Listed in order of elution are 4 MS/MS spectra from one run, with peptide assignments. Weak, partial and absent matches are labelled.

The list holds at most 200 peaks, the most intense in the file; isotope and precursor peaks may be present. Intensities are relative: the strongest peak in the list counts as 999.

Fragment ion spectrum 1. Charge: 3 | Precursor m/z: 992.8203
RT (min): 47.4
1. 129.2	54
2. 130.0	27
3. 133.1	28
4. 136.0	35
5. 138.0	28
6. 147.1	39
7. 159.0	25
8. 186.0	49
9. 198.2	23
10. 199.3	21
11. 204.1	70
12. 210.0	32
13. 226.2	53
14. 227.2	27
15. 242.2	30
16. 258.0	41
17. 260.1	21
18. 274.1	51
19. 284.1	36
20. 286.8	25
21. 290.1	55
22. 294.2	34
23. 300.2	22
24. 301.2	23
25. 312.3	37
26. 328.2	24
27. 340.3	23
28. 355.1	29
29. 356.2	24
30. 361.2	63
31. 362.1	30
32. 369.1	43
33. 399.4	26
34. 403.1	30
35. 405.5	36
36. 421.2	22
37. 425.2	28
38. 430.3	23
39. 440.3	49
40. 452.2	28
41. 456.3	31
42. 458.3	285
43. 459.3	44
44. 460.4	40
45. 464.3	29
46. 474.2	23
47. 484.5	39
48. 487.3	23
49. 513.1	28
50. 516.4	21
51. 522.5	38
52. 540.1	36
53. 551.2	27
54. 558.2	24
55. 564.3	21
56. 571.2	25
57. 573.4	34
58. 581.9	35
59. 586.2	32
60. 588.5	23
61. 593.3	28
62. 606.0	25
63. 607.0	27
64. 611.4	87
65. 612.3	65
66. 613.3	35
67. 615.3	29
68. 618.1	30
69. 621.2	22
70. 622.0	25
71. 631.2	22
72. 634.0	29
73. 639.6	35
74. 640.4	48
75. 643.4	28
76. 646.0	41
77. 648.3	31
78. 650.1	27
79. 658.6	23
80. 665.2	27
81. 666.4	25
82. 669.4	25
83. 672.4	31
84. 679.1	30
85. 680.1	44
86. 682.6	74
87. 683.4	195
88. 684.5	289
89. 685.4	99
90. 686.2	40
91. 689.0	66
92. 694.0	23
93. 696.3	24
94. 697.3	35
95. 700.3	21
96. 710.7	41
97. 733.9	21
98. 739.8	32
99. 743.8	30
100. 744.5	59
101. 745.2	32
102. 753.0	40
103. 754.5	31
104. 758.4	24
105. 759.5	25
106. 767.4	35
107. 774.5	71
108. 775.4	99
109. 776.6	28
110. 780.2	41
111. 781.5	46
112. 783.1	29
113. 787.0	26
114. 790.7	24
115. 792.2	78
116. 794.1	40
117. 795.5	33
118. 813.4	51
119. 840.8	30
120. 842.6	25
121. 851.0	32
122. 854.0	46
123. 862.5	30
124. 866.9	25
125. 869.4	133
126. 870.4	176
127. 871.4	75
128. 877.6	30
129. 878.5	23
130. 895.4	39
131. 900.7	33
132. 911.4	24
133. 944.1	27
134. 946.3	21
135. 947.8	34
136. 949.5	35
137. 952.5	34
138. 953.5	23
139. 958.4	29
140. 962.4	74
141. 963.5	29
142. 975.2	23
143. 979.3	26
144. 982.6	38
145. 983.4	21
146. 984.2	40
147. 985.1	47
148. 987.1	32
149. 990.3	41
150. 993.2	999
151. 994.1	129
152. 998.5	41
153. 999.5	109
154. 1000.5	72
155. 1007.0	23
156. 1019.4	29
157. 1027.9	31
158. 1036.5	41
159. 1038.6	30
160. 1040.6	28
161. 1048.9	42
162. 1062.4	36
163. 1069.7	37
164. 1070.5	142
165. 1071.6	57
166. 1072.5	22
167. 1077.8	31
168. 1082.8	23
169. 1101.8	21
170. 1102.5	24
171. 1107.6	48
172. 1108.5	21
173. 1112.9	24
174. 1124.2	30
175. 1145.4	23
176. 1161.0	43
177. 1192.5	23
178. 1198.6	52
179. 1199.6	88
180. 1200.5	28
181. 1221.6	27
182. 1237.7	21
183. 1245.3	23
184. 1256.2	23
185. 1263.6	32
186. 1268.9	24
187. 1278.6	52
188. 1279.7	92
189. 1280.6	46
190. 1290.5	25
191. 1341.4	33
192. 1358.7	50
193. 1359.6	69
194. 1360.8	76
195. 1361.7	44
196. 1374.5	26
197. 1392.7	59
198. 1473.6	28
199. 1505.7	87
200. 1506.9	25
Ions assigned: y1 at 147.1, y2 at 260.1, y3 at 361.2, y4 at 458.3, y6 at 683.4, y8 at 869.4, y9 at 998.5, y11 at 1198.6, y12 at 1358.7, y21++ at 1101.8, b2 at 226.2, b3 at 355.1, b7 at 775.4, b8 at 862.5, b11 at 1107.6, b13 at 1279.7, b13++ at 640.4, b14 at 1392.7, b15 at 1505.7, y2-H2O at 242.2, y4-H2O at 440.3, b4-NH3 at 425.2, b7-NH3 at 758.4, a2 at 198.2, Imm-Y at 136.0, y4 isotope at 459.3, b7 isotope at 776.6, b11 isotope at 1108.5, b13 isotope at 1280.6, b15 isotope at 1506.9
ID: KPQ[+0.9840]SAVYSTGSN[+0.9840]GILLC[+57.0215]EAEGEPQPTIK
Match confidence: 50%
Next best: KPQSAVYSTGSN[+0.9840]GILLC[+57.0215]EAEGEPQ[+0.9840]PTIK [20%]; KPQ[+0.9840]SAVYSTGSNGILLC[+57.0215]EAEGEPQ[+0.9840]PTIK [10%]; anything else [20%]
The peaks do not settle the modification site.

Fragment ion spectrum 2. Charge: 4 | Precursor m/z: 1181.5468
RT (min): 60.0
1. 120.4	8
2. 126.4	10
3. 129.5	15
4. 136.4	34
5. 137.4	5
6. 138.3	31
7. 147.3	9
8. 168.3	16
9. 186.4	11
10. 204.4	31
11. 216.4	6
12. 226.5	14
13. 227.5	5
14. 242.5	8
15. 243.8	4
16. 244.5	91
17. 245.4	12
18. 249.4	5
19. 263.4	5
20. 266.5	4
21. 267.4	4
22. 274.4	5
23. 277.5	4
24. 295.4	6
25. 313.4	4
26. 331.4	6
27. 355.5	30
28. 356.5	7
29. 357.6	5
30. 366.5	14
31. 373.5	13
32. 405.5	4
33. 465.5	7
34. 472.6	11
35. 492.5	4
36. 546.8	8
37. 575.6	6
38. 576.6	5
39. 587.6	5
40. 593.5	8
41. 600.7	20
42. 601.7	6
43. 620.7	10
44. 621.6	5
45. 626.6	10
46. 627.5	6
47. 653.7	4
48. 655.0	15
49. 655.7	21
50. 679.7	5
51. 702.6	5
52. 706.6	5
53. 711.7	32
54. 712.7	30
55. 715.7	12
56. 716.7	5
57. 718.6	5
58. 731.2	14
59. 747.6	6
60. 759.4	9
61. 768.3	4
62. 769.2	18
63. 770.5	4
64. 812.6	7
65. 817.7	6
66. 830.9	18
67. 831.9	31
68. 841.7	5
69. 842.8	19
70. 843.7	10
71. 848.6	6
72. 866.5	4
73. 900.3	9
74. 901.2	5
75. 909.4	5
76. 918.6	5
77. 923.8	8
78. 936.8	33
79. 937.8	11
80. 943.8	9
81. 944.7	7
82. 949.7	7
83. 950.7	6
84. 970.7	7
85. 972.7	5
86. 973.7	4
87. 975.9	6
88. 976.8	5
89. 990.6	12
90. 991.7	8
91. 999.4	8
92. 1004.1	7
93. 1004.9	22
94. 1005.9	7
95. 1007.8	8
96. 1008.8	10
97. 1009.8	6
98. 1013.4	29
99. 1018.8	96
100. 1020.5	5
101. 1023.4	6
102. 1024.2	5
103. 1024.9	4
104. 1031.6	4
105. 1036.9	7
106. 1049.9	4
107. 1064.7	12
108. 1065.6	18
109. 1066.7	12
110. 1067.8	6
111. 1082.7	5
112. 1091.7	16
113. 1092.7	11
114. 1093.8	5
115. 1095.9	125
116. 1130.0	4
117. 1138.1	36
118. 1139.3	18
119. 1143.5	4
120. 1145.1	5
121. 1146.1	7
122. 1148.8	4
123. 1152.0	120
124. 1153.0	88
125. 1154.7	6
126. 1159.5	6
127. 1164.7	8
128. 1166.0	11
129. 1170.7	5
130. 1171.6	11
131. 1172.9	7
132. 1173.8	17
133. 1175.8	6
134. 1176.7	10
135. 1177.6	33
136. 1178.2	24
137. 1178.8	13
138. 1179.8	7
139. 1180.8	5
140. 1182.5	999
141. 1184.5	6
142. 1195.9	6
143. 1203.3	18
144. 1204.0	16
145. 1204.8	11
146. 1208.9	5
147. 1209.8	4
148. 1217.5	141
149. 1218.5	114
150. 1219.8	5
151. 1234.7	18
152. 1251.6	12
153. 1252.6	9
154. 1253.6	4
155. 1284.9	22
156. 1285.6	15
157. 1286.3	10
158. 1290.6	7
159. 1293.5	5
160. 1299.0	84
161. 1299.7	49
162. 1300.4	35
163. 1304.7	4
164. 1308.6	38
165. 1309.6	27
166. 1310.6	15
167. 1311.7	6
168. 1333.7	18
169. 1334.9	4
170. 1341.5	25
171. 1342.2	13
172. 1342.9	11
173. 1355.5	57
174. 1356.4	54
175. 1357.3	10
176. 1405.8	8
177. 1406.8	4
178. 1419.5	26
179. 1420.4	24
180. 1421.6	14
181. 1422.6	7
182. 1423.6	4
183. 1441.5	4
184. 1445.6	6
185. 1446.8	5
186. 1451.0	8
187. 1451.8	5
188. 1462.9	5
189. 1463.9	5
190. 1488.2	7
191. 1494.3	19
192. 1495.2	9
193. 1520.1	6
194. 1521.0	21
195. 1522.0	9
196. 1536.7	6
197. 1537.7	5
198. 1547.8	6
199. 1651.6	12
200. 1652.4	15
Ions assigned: y2 at 244.5, y8 at 990.6, y9 at 1091.7, y10 at 1251.6, y11 at 1308.6, y11++ at 655.0, y13 at 1536.7, b17++ at 1018.8, b20++ at 1152.0, b21++ at 1217.5, b23++ at 1355.5, b24++ at 1419.5, b26++ at 1521.0, b38+++ at 1494.3, b22++ or b33+++ at 1299.0, y8 isotope at 991.7, y9 isotope at 1092.7, y10 isotope at 1252.6, y11 isotope at 1309.6, y13 isotope at 1537.7
ID: TN[+0.9840]TFRPTMPEEVTRPNYPGIMYLQSDFDLGC[+57.0215]TC[+57.0215]DDKVEPK
Match confidence: 65%
Next best: TNTFRPTMPEEVTRPN[+0.9840]YPGIMYLQSDFDLGC[+57.0215]TC[+57.0215]DDKVEPK [20%]; anything else [15%]
The peaks do not settle the modification site.
Taxon: Homo sapiens

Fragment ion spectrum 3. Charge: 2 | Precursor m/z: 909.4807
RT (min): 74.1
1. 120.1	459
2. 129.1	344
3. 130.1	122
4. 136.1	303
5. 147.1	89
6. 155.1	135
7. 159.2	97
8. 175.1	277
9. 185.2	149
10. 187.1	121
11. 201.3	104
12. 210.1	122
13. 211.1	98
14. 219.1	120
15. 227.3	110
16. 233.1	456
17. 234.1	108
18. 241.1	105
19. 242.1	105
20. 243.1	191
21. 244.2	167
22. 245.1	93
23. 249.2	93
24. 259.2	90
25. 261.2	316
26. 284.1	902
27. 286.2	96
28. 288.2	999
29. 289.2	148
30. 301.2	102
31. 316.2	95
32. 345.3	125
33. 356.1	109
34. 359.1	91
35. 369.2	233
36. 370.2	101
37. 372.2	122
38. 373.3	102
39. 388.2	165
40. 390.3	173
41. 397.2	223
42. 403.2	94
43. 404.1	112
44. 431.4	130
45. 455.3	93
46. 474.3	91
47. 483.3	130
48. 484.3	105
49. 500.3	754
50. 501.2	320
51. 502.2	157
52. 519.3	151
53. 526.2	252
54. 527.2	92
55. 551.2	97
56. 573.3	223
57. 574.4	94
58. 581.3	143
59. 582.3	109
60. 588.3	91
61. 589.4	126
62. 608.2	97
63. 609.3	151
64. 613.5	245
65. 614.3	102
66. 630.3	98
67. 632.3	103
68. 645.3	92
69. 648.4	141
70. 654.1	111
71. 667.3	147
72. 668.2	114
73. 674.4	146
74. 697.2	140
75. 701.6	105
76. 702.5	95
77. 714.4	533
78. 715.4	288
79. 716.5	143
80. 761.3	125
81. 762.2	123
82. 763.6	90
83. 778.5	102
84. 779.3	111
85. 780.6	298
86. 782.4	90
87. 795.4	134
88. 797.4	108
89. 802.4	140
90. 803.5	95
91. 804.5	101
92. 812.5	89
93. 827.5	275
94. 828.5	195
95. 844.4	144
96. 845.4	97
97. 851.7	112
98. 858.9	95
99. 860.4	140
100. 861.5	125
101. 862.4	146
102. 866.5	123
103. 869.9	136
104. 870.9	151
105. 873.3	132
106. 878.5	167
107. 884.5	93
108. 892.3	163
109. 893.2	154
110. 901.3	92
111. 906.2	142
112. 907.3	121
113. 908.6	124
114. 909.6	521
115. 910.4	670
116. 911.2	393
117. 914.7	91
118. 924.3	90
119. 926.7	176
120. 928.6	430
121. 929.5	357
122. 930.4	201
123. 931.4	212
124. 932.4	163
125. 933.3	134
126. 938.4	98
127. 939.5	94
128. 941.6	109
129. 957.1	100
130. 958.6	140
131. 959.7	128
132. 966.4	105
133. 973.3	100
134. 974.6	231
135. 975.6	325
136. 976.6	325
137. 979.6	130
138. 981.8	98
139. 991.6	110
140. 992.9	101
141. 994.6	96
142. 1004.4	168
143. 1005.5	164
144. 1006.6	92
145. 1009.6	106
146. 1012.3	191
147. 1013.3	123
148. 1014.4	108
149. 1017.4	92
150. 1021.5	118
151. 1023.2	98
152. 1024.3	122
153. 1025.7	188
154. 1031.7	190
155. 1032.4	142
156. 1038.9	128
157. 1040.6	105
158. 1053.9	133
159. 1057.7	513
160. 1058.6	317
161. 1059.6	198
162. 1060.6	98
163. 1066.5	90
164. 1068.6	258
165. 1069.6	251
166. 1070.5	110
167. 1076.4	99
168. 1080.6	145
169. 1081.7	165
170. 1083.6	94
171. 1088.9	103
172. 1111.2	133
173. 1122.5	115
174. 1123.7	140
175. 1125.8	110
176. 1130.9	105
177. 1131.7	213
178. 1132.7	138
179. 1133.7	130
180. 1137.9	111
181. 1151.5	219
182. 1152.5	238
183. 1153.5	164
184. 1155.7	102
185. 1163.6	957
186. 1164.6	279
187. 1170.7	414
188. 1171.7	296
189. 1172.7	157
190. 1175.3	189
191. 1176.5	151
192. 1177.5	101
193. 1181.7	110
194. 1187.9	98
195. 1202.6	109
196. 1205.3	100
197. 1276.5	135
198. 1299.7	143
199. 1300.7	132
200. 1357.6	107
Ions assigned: y1 at 175.1, y2 at 288.2, y3 at 403.2, y4 at 500.3, y6 at 714.4, y7 at 827.5, y8 at 928.6, y9 at 1057.7, y10 at 1170.7, y11 at 1299.7, b2 at 261.2, b3 at 390.3, b4 at 519.3, b6 at 761.3, y4-NH3 at 483.3, b3-H2O at 372.2, b5-H2O at 630.3, a2 at 233.1, y4 isotope at 501.2, y6 isotope at 715.4, y9 isotope at 1058.6, y10 isotope at 1171.7
ID: FLEQ[+0.9840]ELETITIPDLR
Match confidence: 99%
Theoretical neutral mass: 1816.9458 Da | Mass error: +0.6 ppm | Backbone bonds with an ion: 12 of 14 | Taxon: Homo sapiens

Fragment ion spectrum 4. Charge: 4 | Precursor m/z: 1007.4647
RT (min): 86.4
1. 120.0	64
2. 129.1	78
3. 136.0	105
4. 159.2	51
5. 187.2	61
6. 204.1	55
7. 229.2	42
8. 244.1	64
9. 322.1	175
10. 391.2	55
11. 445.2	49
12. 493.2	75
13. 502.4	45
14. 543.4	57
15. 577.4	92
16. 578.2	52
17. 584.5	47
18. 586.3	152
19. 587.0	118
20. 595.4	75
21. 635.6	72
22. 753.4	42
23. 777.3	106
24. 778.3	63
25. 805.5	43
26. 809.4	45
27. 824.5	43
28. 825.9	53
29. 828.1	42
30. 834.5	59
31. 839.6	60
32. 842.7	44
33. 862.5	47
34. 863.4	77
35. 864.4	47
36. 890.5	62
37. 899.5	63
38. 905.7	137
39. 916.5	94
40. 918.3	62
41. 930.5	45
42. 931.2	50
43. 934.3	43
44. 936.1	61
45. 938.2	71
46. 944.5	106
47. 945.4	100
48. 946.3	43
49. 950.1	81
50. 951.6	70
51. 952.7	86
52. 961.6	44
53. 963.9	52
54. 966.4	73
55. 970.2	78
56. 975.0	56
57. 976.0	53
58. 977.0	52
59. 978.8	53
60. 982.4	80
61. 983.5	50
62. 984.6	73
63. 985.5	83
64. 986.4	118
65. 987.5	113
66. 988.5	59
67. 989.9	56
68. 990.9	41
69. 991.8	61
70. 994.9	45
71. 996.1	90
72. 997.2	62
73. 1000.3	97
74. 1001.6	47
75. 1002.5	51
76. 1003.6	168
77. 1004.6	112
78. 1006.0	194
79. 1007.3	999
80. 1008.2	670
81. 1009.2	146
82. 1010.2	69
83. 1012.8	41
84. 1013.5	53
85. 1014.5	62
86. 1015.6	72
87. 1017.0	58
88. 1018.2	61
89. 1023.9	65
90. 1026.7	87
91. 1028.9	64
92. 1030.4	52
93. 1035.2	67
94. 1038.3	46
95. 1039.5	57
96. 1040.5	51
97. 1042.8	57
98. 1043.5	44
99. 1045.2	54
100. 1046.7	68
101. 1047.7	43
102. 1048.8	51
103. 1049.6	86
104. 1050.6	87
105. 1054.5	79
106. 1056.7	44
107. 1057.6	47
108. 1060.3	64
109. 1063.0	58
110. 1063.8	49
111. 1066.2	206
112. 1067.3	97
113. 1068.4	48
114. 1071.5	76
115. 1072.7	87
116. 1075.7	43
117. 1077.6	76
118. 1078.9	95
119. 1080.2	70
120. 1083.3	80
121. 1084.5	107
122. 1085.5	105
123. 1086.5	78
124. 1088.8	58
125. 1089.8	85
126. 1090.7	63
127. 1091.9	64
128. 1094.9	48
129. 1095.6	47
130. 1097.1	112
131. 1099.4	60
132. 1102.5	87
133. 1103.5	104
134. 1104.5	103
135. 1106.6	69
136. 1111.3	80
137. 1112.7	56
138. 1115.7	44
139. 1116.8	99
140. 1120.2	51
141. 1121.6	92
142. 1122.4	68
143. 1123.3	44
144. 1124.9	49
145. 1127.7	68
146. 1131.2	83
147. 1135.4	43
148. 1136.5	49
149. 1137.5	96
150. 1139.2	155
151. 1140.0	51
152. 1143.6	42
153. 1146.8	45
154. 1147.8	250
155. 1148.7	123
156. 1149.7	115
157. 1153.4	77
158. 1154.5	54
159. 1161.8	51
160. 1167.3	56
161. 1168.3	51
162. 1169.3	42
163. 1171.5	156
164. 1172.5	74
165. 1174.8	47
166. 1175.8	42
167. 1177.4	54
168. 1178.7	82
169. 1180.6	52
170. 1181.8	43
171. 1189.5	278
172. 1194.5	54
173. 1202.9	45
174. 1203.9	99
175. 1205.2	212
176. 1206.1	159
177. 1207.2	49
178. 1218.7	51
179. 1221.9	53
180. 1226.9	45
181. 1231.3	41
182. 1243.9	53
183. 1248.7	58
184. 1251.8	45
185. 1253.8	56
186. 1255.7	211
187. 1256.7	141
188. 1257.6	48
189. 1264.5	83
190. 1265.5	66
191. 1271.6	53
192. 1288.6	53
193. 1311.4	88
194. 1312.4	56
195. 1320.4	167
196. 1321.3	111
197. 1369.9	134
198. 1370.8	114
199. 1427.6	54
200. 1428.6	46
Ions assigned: y7 at 777.3, y10 at 1049.6, y20++ at 1147.8, y23++ at 1320.4, b7 at 753.4, b8 at 916.5, b10 at 1102.5, b11 at 1189.5, b11++ at 595.4, b12 at 1288.6, b15++ at 809.4, b30+++ at 1103.5, b11-H2O at 1171.5, y2 or b3 at 322.1, b10-H2O or b29+++ at 1084.5, Imm-F at 120.0, Imm-Y at 136.0, Imm-W at 159.2, y7 isotope at 778.3, b11-H2O isotope at 1172.5
ID: SPHWGSTYSVSVVETDYDQYALLYSQ[+0.9840]GSKGPGEDFR
Match confidence: 40%
Next best: SPHWGSTYSVSVVETDYDQYALLYSQGSKGPGEDFR with an M+1 precursor [40%]; SPHWGSTYSVSVVETDYDQ[+0.9840]YALLYSQGSKGPGEDFR [10%]
Taxon: Homo sapiens

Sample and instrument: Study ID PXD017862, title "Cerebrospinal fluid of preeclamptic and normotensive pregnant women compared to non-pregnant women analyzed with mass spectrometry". Sample: Homo sapiens. The sample: material: cerebrospinal fluid; clinical group: non-pregnant. The proteins had been digested by trypsin. Note that the data were acquired on Orbitrap Fusion Lumos with HCD fragmentation. Fragment tolerance: 0.5 m/z.